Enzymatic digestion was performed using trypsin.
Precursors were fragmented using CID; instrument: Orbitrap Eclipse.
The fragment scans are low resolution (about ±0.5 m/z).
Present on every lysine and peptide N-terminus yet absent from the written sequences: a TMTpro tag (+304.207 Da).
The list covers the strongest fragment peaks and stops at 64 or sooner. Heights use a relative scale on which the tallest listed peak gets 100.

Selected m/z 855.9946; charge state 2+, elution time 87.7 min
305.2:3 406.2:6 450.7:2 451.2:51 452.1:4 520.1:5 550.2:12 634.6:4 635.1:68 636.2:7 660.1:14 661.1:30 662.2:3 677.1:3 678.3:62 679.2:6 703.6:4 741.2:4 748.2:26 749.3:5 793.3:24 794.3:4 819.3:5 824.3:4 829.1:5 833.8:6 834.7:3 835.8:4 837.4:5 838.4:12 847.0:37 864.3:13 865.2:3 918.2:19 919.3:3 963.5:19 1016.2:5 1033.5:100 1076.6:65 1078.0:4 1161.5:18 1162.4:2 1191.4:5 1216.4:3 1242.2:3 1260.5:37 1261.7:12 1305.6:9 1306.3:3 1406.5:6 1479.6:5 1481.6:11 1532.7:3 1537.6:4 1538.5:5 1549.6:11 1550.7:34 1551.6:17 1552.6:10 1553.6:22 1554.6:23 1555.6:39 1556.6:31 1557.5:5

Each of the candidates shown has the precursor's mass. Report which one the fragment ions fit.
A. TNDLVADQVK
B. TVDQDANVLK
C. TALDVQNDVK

A - TNDLVADQVK. Totals of matched b and y ions: 18 for A, 6 for B and 6 for C.

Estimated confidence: 99%
Ion assignments:
b1: 406.2
y1: 451.2
y1 iso1: 452.1
b2: 520.1
y2: 550.2
b3: 635.1
b3 iso1: 636.2
y3-18: 660.1
y3-17: 661.1
y3-17 iso1: 662.2
y3: 678.3
y3 iso1: 679.2
b4: 748.2
b4 iso1: 749.3
y4: 793.3
y4 iso1: 794.3
a5: 819.3
prec-18^2+: 847.0
y5: 864.3
y5 iso1: 865.2
b6: 918.2
b6 iso1: 919.3
y6: 963.5
b7-17: 1016.2
b7: 1033.5
y7: 1076.6
b8: 1161.5
b8 iso1: 1162.4
y8: 1191.4
b9: 1260.5
y9: 1305.6